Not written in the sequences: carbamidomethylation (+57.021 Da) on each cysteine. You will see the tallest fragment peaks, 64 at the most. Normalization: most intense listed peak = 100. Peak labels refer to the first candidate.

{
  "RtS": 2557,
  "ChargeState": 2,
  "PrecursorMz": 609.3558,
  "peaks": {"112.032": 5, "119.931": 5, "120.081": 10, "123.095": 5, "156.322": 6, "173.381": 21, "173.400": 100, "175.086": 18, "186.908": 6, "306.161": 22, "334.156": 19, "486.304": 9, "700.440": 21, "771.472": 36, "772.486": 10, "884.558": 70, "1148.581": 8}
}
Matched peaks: y4 = 486.304 | y6 = 700.440 | y7 = 771.472 | y8 = 884.558 | b2 = 334.156 | a2 = 306.161 | F immonium = 120.081
Putative peptide: FWLATLTIPR (good, 90%)
PTMs: none | Chemical formula: C60H92N14O13 | Monoisotopic mass: 1216.6968 Da | Matched intensity: 51% | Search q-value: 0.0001 | Organism: Ferrimicrobium acidiphilum

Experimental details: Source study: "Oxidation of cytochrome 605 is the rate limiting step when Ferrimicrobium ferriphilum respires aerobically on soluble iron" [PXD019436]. The sample derives from Ferrimicrobium acidiphilum DSM 19497. Recorded for this sample: run type: fraction series; strain: DSM 19497; material: cells; fraction: basic reverse phase fraction 09. The protease here was trypsin. Instrument: Orbitrap Fusion, HCD.